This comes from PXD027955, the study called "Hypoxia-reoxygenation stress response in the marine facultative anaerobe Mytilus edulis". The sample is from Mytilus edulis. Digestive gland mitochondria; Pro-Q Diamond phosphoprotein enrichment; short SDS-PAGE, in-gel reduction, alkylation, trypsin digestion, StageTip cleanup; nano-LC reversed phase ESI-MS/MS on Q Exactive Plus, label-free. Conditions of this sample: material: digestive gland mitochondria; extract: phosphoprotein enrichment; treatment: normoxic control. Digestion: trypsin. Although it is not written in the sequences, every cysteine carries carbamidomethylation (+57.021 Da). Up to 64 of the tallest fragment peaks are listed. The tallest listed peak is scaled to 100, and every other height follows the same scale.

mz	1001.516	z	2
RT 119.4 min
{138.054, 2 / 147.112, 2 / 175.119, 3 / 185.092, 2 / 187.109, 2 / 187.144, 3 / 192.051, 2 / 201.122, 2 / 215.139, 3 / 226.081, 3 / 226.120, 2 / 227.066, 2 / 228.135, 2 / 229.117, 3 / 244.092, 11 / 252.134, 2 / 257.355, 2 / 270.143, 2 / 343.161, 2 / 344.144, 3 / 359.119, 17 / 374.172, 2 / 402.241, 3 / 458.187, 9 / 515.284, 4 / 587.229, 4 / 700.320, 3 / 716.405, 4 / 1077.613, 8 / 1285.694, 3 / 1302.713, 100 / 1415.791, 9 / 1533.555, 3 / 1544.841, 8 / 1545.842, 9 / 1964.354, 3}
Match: NEDVELPQFTITNVNIR (prob. 0.99)
Elemental formula: C87H140N24O30
Theoretical neutral mass: 2001.0167 Da
Explained intensity: 88%
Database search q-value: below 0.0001
Source protein: GLRA2 (MEDL_47707, A0A8S3TN32)
Protein positions: 206-222
Neutral mass: 2001.017 Da
Stretches of unproven order: N1-E2, P7-Q8, F9-I11, T12-V14, N15-I16
Peak assignments: 175.119 y1, 402.241 y3, 716.405 y6, 1077.613 y9, 1302.713 y11, 1415.791 y12, 1544.841 y13, 244.092 b2, 359.119 b3, 458.187 b4, 587.229 b5, 700.320 b6, 1285.694 y11-NH3, 226.081 b2-H2O, 227.066 b2-NH3, 187.144 int(TI-CO), 201.122 int(VE-CO), 215.139 int(TI), 226.120 int(PQ), 228.135 int(NI), 229.117 int(VE), 344.144 int(EDV), 1545.842 y13 isotope